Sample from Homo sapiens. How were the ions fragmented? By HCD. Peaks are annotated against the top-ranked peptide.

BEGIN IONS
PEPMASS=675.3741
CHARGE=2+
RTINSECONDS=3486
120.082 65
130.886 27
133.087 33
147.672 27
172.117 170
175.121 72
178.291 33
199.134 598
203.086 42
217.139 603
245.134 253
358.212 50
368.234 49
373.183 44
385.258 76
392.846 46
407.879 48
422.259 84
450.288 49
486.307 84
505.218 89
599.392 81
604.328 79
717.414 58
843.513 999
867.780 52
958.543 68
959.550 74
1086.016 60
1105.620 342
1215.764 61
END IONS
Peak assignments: F immonium = 120.082, y1 = 175.121, a2 = 217.139, b2 = 245.134, PFL internal = 358.212, y3-NH3 = 368.234, y3 = 385.258, y7 2+ = 422.259, y4 = 486.307, y5 = 599.392, y7 = 843.513, y8 = 958.543, y8 isotope = 959.550, y9 = 1105.620
Interpretation: MIFDPFLTPLR
Probability: 99%
Alternative assignments: none close
Mods: none; Formula: C65H100N14O15S; Precursor mass error: +9.1 ppm; Share of listed intensity explained: 66%; Protein match: Carbonic anhydrase-related protein 10 (CA10, Q9NS85); Protein positions: 76-86; Order not shown by the fragments: M1-I2, P5-F6, P9-L10